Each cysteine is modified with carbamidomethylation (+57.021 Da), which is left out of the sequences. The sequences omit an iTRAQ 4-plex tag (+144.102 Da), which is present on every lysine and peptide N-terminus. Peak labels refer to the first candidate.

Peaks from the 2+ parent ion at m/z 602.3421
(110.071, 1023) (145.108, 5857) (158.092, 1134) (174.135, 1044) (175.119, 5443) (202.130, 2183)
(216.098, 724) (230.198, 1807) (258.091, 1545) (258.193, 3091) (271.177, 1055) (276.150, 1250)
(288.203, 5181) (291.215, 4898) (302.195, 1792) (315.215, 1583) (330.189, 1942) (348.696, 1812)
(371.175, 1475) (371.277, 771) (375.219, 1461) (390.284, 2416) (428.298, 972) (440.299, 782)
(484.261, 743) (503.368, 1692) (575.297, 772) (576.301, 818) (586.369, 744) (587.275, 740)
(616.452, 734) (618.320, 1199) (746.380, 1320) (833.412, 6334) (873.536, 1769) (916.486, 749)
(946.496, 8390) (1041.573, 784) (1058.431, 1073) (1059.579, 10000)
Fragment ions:
ion	m/z
y1 +R	175.119
y2 +I	288.203
y5 +NSE	618.320
y6 +Q	746.380
y7 +S	833.412
y8 +L	946.496
b1 +L	258.193
b2 +L	371.277
b4 +SQ	586.369
b7 +NSE	916.486
y1-17	158.092
y2-17	271.177
b3-18	440.299
a1	230.198
int SQ	216.098
intact tag	145.108
Interpretation: LLSQNSEIR
Estimated confidence: 0.99
Molecular formula: C48[13C]3H90N15[15N]O17
Mass error: -3.7 ppm
Bond coverage: 6 of 8
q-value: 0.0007
Order not shown by the fragments: N5-E7

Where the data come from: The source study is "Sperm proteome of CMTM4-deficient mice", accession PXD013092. This one is from Mus musculus. Sample details: material: sperm; itraq mix: Cmtm4 knockout and wild type. The proteins were cleaved with trypsin. Instrument | Q Exactive.